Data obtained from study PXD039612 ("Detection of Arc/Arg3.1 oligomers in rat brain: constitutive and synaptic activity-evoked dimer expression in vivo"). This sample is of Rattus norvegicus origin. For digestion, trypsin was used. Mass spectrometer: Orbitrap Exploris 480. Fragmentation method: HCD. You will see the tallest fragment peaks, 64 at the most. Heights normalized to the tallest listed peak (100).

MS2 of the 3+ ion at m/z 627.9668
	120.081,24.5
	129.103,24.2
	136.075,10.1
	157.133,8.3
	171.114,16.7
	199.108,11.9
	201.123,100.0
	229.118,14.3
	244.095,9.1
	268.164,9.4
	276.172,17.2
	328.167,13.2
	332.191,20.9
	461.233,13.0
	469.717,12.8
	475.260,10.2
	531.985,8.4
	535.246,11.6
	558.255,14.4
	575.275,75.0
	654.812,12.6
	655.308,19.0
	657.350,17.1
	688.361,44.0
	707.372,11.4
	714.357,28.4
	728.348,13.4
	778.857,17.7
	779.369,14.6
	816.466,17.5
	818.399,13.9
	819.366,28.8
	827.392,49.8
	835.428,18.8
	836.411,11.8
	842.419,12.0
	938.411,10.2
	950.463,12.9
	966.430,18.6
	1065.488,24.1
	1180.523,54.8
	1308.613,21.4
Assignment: DLPTFKDN(deam)DFLNEGQK 98%
Mods: deamidation on N8
Molecular formula: C83H124N20O30
Monoisotopic mass: 1880.8792 Da
Precursor mass error: -0.3 ppm
Intensity explained: 72%
Bonds covered: 12 of 15
Organism: Rattus norvegicus
Residues the ladder does not order: D1-L2, G14-K16
Peak identities:
201.123: a2
575.275: y5
1180.523: y10
827.392: y14(2+)
688.361: y6
120.081: imm F
129.103: y1-H2O
1065.488: y9
1308.613: y11
332.191: y3
655.308: y11(2+) isotope
835.428: y7
778.857: y13(2+)
276.172: int. FK
171.114: int. PT-CO
558.255: y5-NH3
229.118: b2
818.399: y7-NH3
728.348: y12(2+)
461.233: y4
950.463: y8
654.812: y11(2+)
199.108: int. PT
244.095: int. NE